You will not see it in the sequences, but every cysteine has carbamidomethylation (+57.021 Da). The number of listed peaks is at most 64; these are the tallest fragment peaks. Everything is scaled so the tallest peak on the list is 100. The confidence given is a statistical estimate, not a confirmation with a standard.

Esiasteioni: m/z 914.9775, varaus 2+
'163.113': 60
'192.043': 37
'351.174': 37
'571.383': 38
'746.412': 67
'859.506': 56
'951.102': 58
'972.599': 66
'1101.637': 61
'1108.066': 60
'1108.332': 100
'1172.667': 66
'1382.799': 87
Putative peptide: EAMDPIAELLSQLSGVR (fairly confident, 90%)
Modifications: none
Formula: C78H133N21O27S
Calculated mass: 1827.9400 Da
Error: +0.2 ppm
Bond coverage: 6 of 16
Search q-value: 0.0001
Source protein: E3 ubiquitin-protein ligase KCMF1 (KCMF1, Q9P0J7)
Residues: 194-210
Protein's organism: Homo sapiens
Observed mass: 1827.940 Da
Stretches of unproven order: E1-D4, P5-I6, S11-R17
Annotated peaks:
'163.113': 60 = none
'192.043': 37 = none
'351.174': 37 = none
'571.383': 38 = none
'746.412': 67 = y7
'859.506': 56 = y8
'951.102': 58 = none
'972.599': 66 = y9
'1101.637': 61 = y10
'1108.066': 60 = none
'1108.332': 100 = none
'1172.667': 66 = y11
'1382.799': 87 = y13

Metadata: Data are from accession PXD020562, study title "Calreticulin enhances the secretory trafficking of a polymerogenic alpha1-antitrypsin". Sample from Homo sapiens. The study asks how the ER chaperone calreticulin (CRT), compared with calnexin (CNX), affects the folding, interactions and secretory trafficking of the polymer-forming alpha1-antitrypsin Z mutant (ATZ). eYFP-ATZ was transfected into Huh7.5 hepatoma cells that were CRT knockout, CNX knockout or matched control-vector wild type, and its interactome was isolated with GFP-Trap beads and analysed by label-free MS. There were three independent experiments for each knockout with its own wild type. Experimental condition: strain: Huh7.5; material: hepatoma cells; treatment: transfected with eYFP-ATZ; extract: GFP-Trap pull-down of eYFP-ATZ. The protein sample was treated with trypsin for digestion. Fragmented by HCD.